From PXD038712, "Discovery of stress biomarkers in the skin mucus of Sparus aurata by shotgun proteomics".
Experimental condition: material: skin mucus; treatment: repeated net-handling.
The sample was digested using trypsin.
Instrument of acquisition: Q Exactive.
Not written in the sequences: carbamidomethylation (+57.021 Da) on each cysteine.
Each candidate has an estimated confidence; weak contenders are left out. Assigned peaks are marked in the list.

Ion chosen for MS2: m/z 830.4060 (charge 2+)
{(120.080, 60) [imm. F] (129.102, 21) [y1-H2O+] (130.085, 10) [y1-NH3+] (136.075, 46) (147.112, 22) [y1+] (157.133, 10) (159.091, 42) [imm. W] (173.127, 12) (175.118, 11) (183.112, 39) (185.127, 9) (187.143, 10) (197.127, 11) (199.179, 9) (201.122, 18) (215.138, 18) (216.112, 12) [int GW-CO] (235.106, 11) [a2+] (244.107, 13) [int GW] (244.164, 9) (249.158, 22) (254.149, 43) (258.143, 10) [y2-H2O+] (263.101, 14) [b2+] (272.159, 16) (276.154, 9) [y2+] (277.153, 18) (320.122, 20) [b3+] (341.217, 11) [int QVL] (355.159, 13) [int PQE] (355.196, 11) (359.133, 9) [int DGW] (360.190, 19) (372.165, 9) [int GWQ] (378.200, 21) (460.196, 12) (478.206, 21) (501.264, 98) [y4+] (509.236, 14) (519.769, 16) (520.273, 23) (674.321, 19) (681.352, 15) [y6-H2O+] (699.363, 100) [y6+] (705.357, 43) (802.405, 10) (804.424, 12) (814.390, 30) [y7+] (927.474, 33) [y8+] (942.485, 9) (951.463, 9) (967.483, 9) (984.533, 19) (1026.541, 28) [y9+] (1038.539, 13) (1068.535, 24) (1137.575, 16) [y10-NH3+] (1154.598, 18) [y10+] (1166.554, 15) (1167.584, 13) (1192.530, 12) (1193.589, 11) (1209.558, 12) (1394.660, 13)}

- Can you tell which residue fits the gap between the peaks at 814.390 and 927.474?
  Delta = 113.084; match: leucine or isoleucine (L/I) (residue mass 113.084).

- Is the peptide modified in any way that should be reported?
  None.

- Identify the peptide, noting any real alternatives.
  FDGWQVLDPTPQEK (confidence 0.99)

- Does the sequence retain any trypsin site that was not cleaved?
  None present.

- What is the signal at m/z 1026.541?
  m/z 1026.541 is assigned as y9+, that is, the last 9 residues (VLDPTPQEK), charge 1+.

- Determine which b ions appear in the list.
  b2 and b3.

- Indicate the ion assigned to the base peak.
  m/z 699.363: y6+, the last 6 residues (PTPQEK), charge 1+.